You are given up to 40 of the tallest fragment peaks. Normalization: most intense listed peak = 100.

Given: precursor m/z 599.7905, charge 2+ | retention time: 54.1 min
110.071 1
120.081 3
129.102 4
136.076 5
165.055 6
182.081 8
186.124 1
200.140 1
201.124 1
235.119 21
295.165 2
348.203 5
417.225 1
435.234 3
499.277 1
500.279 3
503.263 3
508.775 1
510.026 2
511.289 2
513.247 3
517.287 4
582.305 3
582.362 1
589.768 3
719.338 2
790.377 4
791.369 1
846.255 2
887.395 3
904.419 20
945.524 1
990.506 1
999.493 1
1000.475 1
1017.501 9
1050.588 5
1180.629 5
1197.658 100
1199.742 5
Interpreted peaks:
y1	182.08
y2	295.17
b2	186.12
b6	719.34
b7	790.38
b8	904.42
b9	1017.50
b8-NH3	887.40
b9-H2O	999.49
b9-NH3	1000.48
imm(F)	120.08
imm(Y)	136.08
Putative peptide: GKFQEEANIY [weak]; alternatively GKFQEEANLY [weak]

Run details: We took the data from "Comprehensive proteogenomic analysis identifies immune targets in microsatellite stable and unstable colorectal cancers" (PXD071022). The sample was taken from Homo sapiens. Sample conditions: material: primary tumor tissue (colon); clinical group: colorectal adenocarcinoma; extract: HLA class I peptides (W6/32 immunoprecipitation). A protease was not used on the sample before the peptides were measured. Mass spectrometer: Orbitrap Ascend.